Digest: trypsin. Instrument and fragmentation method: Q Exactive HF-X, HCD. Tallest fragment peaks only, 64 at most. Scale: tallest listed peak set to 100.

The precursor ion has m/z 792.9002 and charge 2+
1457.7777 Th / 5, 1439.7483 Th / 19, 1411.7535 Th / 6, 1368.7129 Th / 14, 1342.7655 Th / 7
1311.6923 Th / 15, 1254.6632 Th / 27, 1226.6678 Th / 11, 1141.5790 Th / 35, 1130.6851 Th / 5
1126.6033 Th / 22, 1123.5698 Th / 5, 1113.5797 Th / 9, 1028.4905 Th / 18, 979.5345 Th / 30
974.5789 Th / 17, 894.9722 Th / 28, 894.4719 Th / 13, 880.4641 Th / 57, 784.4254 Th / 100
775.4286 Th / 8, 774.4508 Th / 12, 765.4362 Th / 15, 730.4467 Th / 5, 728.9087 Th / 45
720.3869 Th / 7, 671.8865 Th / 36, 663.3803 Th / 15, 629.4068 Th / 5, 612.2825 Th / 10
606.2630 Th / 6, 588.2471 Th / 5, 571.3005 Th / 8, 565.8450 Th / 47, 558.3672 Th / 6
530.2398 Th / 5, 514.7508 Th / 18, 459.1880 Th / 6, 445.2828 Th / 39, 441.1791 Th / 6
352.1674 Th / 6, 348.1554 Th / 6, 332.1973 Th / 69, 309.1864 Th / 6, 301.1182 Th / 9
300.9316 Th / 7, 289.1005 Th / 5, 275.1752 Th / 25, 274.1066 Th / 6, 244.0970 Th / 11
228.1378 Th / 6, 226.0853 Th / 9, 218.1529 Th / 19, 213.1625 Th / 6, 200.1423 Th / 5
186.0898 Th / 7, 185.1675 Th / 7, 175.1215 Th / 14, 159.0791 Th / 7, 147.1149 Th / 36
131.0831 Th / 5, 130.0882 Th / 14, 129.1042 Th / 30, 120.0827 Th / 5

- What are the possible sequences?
  SADGQFVS[Formyl]GGSILYR
Match probability: 90%

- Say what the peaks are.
  880.4641 y8, 979.5345 y9, 1254.6632 y11, 1126.6033 y10, 765.4362 y7, 1311.6923 y12, 175.1215 y1, 244.0970 internal ADG, 301.1182 internal DGQ, 159.0791 b2, 274.1066 b3, 606.2630 b6, 441.1791 b5-H2O, 459.1880 b5, 120.0827 F immonium, 588.2471 b6-H2O, 131.0831 a2

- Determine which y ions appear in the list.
  y1, y7, y8, y9, y10, y11 and y12.

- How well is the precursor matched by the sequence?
  Error in ppm: +17.6 (calculated m/z 792.8863).

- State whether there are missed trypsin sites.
  No, none.

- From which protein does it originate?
  Large ribosomal subunit protein bL27 (rpmA, A0A1D2LZK1, Brochothrix thermosphacta), residues 34 to 48.